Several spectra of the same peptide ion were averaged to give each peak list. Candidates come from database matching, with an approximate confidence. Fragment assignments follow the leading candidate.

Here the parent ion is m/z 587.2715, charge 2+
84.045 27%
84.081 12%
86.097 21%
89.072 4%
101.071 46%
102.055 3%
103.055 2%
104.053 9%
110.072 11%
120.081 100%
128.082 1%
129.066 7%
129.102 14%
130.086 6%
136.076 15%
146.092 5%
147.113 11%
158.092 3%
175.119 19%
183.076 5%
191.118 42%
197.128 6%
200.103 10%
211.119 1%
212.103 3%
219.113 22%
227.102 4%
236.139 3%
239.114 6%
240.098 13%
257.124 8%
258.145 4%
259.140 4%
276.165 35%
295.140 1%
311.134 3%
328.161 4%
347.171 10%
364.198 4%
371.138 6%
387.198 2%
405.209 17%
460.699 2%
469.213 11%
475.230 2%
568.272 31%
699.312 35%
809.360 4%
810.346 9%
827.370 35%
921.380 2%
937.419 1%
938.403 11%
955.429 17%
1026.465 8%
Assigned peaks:
* 84.05 = immonium E-H2O
* 101.07 = immonium Q
* 102.06 = immonium E
* 104.05 = immonium M
* 120.08 = immonium F
* 136.08 = immonium Y
* 158.09 = y1-NH3
* 175.12 = y1
* 191.12 = a2
* 200.10 = AQ internal
* 219.11 = b2
* 257.12 = QQ internal
* 259.14 = y2-NH3
* 276.17 = y2
* 328.16 = AQQ internal
* 347.17 = b3
* 387.20 = y3-H2O
* 405.21 = y3
* 469.21 = y7-H2O^2+
* 475.23 = b4
* 568.27 = y4
* 699.31 = y5
* 809.36 = y6-H2O
* 810.35 = y6-NH3
* 827.37 = y6
* 937.42 = y7-H2O
* 938.40 = y7-NH3
* 955.43 = y7
* 1026.47 = y8
Candidate peptides:
* FAQQMYETR | 0.99
Protein: Probable zinc protease PqqL (pqqL, P31828)
Protein positions: 659-667
Species: Escherichia coli
Order not shown by the fragments: none

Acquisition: The material is from Escherichia coli. The fragmentation method was HCD.